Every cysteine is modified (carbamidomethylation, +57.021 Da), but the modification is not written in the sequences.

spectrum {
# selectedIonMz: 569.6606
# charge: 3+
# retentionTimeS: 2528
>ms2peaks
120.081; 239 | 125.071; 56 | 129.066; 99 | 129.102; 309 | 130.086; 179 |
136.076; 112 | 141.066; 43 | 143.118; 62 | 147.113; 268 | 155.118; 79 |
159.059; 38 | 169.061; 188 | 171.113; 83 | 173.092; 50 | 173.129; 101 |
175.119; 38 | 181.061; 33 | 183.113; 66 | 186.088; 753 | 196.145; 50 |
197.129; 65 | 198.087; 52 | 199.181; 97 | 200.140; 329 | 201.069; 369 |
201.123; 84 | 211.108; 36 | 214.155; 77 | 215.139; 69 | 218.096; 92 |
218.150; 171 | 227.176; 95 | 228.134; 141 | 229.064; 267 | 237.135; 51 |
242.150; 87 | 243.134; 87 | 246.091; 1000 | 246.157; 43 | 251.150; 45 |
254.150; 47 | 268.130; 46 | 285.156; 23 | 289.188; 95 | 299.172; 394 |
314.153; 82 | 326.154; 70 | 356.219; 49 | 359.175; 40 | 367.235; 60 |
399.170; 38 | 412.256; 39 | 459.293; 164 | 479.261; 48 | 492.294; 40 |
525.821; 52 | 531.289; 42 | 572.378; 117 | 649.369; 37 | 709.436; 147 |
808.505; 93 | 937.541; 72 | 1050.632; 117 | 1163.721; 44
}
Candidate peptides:
#1 MNIGQILEVHLGLAAK	99%
Modifications: none
Molecular formula: C76H131N21O21S
Theoretical neutral mass: 1705.9549 Da
Precursor error: +3.0 ppm
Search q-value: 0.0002
From protein: DNA-directed RNA polymerase subunit beta (rpoB, A0A1Q1L9C9)
Taxon: Vibrio anguillarum
Neutral mass: 1705.960 Da
Assigned peaks:
ion	m/z
y(1)-H2O	129.102
y(1)-NH3	130.086
y(1)	147.113
y(2)-H2O	200.140
y(2)-NH3	201.123
a(2)	218.096
y(2)	218.150
b(2)-NH3	229.064
int GLA	242.150
b(2)	246.091
int NIG	285.156
y(3)	289.188
int IGQ	299.172
int ILE	356.219
b(3)	359.175
b(4)-NH3	399.170
int IGQI	412.256
y(5)	459.293
int LEVH	479.261
y(10) 2+	525.821
y(6)	572.378
y(7)	709.436
y(8)	808.505
y(9)	937.541
y(10)	1050.632
y(11)	1163.721

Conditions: Sample: Vibrio anguillarum. The study examines how the fish pathogen Vibrio anguillarum adapts its proteome to conditions mimicking vibriosis: growth phase, oxidative stress, iron limitation and exposure to salmon serum (complement). Cell pellets and secretomes were profiled by label-free proteomics. Digestion enzyme: trypsin. The peptide ions were fragmented by HCD; the mass spectrometer was Q Exactive.